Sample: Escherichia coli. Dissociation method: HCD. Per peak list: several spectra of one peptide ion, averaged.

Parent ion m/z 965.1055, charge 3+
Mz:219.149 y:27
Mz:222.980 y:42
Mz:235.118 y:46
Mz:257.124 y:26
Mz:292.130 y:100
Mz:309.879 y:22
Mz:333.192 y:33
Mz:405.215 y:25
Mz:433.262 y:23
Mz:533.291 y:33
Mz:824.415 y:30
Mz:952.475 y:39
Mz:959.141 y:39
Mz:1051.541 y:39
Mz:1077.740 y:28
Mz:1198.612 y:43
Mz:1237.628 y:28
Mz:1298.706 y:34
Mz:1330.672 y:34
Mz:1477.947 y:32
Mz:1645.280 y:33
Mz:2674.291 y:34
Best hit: YQLNPQGMDTSN[+0.9840]MDVFVQQYADTVK
Probability correct: 0.50
Runners-up: YQLN[+0.9840]PQGMDTSNMDVFVQQYADTVK (prob. 0.40)
Source protein: Thiol:disulfide interchange protein DsbA (dsbA, P0AEG4) | Protein positions: 178-202 | Taxon: Escherichia coli
Fragment ions for the first candidate: 292.130 [b2], 405.215 [b3], 533.291 [y5], 824.415 [y7], 952.475 [y8], 1051.541 [y9], 1198.612 [y10]